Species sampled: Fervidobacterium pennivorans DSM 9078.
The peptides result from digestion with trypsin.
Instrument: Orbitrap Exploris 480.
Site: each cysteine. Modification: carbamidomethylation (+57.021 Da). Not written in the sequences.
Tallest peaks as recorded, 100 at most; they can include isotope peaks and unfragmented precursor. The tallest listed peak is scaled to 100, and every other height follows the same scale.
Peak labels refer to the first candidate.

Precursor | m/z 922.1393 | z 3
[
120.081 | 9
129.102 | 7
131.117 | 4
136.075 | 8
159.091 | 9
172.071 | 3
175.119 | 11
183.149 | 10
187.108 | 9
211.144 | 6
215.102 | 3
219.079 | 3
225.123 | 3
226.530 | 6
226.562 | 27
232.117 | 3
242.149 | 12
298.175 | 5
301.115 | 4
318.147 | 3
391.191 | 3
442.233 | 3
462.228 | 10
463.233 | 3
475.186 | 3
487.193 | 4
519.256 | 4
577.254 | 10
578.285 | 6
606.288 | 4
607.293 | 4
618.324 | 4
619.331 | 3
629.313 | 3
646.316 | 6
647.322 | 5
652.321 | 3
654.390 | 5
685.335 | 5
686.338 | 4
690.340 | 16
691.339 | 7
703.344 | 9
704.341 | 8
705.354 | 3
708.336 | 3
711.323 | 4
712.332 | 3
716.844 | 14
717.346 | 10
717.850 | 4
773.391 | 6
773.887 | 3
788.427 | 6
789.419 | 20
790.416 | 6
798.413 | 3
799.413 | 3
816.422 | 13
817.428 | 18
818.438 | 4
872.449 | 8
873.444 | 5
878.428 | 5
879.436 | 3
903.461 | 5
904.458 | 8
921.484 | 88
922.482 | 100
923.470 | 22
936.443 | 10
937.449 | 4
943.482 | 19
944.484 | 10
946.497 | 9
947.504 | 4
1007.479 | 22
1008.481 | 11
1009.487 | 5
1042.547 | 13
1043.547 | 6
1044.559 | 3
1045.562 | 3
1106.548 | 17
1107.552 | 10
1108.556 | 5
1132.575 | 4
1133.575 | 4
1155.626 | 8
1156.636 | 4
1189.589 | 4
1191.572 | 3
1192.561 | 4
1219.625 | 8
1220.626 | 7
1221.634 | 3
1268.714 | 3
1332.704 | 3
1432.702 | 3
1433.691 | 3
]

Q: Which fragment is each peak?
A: 175.119 y1 +R, 391.191 y3 +TD, 462.228 y4 +A, 577.254 y5 +D, 690.340 y6 +I, 789.419 y7 +V, 936.443 y8 +M(ox), 1007.479 y9 +A, 1106.548 y10 +V, 1219.625 y11 +L, 1332.704 y12 +L, 242.149 b2 +LQ, 654.390 b6, 946.497 b8 +YE, 1132.575 b9 +W, 1189.589 b10 +G, 652.321 b11++ +N, 1432.702 b12 +E, 716.844 b12++, 773.391 b13++ +L, 872.449 y8-CH4SO, 943.482 y9-CH4SO, 1042.547 y10-CH4SO, 1155.626 y11-CH4SO, 1268.714 y12-CH4SO, 225.123 b2-NH3, 708.336 b12-NH3++, 301.115 internal-GNE, 318.147 internal-VAM(ox), 487.193 internal-EWGN, 136.075 Imm-Y, 159.091 Imm-W, 463.233 y4 M+1, 691.339 y6 M+1, 717.346 b12++ M+1, 717.850 b12++ M+2, 773.887 b13++ M+1, 790.416 y7 M+1, 937.449 y8 M+1, 944.484 y9-CH4SO M+1, 947.504 b8 M+1, 1008.481 y9 M+1, 1009.487 y9 M+2, 1043.547 y10-CH4SO M+1, 1044.559 y10-CH4SO M+2, 1045.562 y10-CH4SO M+3, 1107.552 y10 M+1, 1108.556 y10 M+2, 1133.575 b9 M+1, 1156.636 y11-CH4SO M+1, 1220.626 y11 M+1, 1221.634 y11 M+2

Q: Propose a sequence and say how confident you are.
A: LQANKVYEWGNELLVAM(ox)VIDATDR, 99%

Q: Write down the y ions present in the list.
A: y1, y3, y4, y5, y6, y7, y8, y9, y10, y11 and y12.

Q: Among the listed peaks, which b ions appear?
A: b2, b6, b8, b9, b10, b11, b12 and b13.

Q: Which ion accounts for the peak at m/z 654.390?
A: Assignment for m/z 654.390: b6, i.e. the first 6 residues (LQANKV), charge 1+.